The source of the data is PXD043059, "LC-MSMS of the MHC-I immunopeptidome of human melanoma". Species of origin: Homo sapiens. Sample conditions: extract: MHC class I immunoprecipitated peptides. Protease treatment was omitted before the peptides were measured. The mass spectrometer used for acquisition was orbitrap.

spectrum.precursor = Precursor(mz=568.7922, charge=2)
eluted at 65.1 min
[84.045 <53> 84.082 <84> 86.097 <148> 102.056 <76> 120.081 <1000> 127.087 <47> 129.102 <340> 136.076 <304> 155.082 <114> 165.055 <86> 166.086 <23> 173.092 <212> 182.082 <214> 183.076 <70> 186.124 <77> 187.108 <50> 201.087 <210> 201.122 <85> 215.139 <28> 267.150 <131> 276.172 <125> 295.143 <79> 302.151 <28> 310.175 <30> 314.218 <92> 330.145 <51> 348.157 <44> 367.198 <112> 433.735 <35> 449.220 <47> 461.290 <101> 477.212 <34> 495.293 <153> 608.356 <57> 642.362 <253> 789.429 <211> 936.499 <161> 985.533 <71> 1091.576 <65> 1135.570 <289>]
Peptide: EAFFFKGKY, probability 99%
PTMs: none
Molecular formula: C58H77N11O13
Calculated monoisotopic mass: 1135.5702 Da
Bond coverage: 7 of 8
Taxon: Homo sapiens
Fragment annotation:
imm E-H2O 84.045
imm K-NH3 84.082
a(1) 102.056
imm F 120.081
imm Y 136.076
a(2) 173.092
y(1) 182.082
b(2)-H2O 183.076
internal-KG 186.124
b(2) 201.087
internal-FF-CO 267.150
internal-FK 276.172
internal-FF 295.143
y(2) 310.175
internal-KGK 314.218
b(3)-H2O 330.145
b(3) 348.157
y(3) 367.198
internal-FKGK 461.290
b(4)-H2O 477.212
y(4) 495.293
y(5) 642.362
y(6) 789.429
y(7) 936.499